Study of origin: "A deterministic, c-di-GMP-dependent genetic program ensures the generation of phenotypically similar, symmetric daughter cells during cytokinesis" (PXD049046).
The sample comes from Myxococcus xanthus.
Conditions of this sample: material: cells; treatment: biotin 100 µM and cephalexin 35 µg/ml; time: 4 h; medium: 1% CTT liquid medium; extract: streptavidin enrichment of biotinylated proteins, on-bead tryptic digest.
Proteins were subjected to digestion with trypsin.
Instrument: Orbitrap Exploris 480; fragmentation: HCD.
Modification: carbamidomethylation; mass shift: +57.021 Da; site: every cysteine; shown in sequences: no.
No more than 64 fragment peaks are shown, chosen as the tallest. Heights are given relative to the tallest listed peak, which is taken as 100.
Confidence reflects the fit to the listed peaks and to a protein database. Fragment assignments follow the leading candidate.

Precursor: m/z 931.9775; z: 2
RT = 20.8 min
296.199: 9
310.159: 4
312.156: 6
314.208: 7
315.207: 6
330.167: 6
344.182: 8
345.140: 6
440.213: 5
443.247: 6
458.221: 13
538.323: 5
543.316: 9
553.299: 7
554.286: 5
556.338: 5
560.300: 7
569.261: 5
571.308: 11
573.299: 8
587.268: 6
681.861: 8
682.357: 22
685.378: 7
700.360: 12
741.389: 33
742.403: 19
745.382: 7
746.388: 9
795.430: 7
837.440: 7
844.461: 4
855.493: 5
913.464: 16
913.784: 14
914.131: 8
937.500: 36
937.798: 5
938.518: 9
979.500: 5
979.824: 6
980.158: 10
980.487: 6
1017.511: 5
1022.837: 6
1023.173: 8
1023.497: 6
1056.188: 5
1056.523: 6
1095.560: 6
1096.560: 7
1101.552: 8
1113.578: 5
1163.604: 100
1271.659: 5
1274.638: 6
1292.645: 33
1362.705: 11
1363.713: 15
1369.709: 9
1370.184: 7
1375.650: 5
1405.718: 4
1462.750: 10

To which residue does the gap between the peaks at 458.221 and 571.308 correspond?
The gap amounts to 113.087; the matching residue is leucine or isoleucine (L/I) at residue mass 113.084.

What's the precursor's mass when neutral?
1861.940 Da, from (m/z − 1.00728) × 2.

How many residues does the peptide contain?
It has 18 residues.

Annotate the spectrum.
{"y5": 573.299, "y7 +PA": 741.389, "y9 +PV": 937.500, "y11 +PE": 1163.604, "y12 +E": 1292.645, "y13 +I": 1405.718, "y14 +G": 1462.750, "b3 +LDT": 330.167, "b5 +AG": 458.221, "b6 +I": 571.308, "b10": 1023.497, "y12-H2O": 1274.638, "b3-H2O": 312.156, "b5-H2O": 440.213, "b6-H2O": 553.299, "b14-H2O": 1369.709, "a6": 543.316, "int(DTAG)": 345.140}

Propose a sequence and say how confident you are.
1. LDTAGIEPEPVPAPTEAR (confidence 99%)

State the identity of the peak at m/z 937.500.
The peak at m/z 937.500 is y9: the last 9 residues (PVPAPTEAR), charge 1+.

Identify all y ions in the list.
y5, y7, y9, y11, y12, y13 and y14.

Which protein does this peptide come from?
DUF6484 domain-containing protein (MXAN_2094, Q1DAK1), residues 104 to 121.